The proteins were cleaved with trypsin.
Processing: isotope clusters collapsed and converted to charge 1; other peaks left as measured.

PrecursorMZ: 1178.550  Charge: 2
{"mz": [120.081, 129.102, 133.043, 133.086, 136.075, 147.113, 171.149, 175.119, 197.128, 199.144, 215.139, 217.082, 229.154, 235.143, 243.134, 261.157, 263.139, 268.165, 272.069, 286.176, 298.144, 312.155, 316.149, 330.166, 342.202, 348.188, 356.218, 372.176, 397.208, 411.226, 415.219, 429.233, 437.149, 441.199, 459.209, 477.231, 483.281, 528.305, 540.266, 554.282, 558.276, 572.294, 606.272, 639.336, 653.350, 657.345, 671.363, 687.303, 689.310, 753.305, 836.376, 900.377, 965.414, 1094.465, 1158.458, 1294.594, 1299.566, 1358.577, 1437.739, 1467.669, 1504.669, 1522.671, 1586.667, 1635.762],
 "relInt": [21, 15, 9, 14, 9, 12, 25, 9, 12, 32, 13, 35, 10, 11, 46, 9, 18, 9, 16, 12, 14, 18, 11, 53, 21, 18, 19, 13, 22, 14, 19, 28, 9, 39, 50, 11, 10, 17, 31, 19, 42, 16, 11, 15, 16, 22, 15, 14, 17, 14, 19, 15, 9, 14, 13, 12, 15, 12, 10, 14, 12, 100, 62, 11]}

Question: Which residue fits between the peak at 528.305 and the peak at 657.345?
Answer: Between the peaks lies a gap of 129.040, matching glutamate (E), for which the residue mass is 129.043.

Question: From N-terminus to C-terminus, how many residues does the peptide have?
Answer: The peptide has 20 residues.

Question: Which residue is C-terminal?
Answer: K, that is, lysine.

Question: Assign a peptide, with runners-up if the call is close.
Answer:
* VVSELELPMSIEEFM[+15.9949]EESNK [firm]

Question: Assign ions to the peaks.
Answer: 1522.671 (y13-CH4SO); 1586.667 (y13); 330.166 (internal SEL); 459.209 (internal SELE); 199.144 (b2); 429.233 (internal VSEL); 171.149 (a2); 657.345 (b6); 397.208 (b4-H2O); 120.081 (immonium F); 415.219 (b4); 356.218 (internal LEL); 836.376 (y7-CH4SO); 312.155 (internal SEL-H2O); 348.188 (y3); 689.310 (y6-CH4SO); 528.305 (b5); 639.336 (b6-H2O); 129.102 (y1-H2O); 900.377 (y7); 1094.465 (y9-CH4SO); 753.305 (y6); 687.303 (internal PMSIEE); 372.176 (internal ELE); 1158.458 (y9); 147.113 (y1); 1358.577 (y11); 286.176 (b3); 606.272 (y5); 316.149 (internal VSE); 477.231 (y4); 1635.762 (y14-CH4SO); 965.414 (y8-CH4SO); 268.165 (b3-H2O); 261.157 (y2)

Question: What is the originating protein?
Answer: pseudouridine 5'-phosphatase (LOC118277999, A0A2H1WMW9, Spodoptera frugiperda), residues 59 to 78.

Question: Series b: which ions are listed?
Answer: b2, b3, b4, b5 and b6.

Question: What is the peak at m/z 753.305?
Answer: m/z 753.305 is due to y6, that is, the last 6 residues (MEESNK), charge 1+.